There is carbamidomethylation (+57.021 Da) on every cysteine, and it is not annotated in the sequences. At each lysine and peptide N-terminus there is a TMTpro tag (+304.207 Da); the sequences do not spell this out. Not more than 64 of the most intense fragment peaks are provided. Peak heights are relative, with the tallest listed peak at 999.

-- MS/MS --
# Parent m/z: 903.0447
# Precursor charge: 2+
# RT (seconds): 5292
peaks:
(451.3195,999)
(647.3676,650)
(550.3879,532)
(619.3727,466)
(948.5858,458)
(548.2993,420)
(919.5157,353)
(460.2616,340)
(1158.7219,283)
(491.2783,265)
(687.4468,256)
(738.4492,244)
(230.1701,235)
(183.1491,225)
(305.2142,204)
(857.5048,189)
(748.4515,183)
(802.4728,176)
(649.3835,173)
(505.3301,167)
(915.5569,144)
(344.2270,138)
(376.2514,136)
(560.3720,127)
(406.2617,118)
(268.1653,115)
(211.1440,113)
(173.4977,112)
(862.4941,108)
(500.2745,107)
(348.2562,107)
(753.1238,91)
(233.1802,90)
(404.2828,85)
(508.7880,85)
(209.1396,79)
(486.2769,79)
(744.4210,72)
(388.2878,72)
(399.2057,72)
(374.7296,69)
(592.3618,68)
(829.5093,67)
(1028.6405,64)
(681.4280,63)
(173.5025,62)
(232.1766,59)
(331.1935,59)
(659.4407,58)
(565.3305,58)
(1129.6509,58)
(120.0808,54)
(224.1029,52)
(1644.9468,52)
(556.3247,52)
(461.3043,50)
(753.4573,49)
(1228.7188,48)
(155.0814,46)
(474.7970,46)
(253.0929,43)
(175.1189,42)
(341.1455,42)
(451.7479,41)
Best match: ADGVPLPIGMVK (99%)
Modifications: only the fixed ones
Elemental formula: C70[13C]14H143N15[15N]4O21S
Calculated mass: 1804.0778 Da
Error: -1.6 ppm
Intensity explained: 56%
Protein: Intercellular adhesion molecule 1 (Icam1, Q00238)
Organism: Rattus norvegicus
Precursor neutral mass: 1804.075 Da
Peak identities: 451.3195 (y1), 550.3879 (y2), 681.4280 (y3), 738.4492 (y4), 948.5858 (y6), 474.7970 (y6²⁺), 1158.7219 (y8), 376.2514 (b1), 491.2783 (b2), 548.2993 (b3), 647.3676 (b4), 744.4210 (b5), 857.5048 (b6), 348.2562 (a1), 619.3727 (a4), 829.5093 (a6), 183.1491 (internal-PL-CO), 211.1440 (internal-PL), 268.1653 (internal-PIG), 399.2057 (internal-PIGM), 305.2142 (whole tag)

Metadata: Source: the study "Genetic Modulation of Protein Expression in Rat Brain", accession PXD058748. Species: Rattus norvegicus. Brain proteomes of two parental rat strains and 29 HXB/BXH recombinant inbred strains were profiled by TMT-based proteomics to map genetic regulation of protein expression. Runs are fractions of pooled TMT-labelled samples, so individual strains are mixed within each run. Sample details: material: whole brain. Digestion was done with trypsin. Instrument: Orbitrap Fusion, HCD.